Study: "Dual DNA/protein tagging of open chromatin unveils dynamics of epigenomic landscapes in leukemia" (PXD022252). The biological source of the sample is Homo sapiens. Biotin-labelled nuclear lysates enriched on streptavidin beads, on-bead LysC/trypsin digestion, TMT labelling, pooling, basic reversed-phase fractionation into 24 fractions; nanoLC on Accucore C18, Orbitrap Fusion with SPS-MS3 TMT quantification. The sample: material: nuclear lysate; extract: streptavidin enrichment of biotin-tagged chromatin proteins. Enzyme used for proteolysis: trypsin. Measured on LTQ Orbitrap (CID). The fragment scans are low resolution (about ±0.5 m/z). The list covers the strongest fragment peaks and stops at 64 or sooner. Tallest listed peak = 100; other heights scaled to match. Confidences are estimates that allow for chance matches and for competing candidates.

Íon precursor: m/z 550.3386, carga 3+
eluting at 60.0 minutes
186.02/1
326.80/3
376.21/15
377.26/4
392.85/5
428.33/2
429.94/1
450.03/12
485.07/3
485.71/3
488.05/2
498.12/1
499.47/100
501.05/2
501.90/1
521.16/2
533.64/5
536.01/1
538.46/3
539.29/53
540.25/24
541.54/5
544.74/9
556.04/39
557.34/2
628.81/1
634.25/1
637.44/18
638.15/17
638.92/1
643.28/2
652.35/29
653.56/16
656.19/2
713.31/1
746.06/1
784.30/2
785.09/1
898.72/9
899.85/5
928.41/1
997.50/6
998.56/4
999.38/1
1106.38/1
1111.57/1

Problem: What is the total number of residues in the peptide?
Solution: 11 residues long.

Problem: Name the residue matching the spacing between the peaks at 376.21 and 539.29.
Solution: Gap of 163.08 observed, consistent with residue mass 163.06 for tyrosine (Y).

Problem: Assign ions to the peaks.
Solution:
| m/z | ion |
|---|---|
| 326.80 | y(3)^2 |
| 376.21 | y(1) |
| 377.26 | y(1)+i |
| 392.85 | b(6)^2 |
| 450.03 | b(7)^2 |
| 499.47 | b(8)^2 |
| 539.29 | y(2) |
| 540.25 | y(2)+i |
| 556.04 | b(9)^2 |
| 637.44 | b(10)^2 |
| 652.35 | y(3) |
| 997.50 | b(8) |
| 998.56 | b(8)+i |

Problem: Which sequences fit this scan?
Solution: {"[TMT6plex]-IALEGANVIYK[TMT6plex]": "confident, 99%"}

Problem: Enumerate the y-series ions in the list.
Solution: y1, y2 and y3.

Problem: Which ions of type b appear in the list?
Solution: b6, b7, b8, b9 and b10.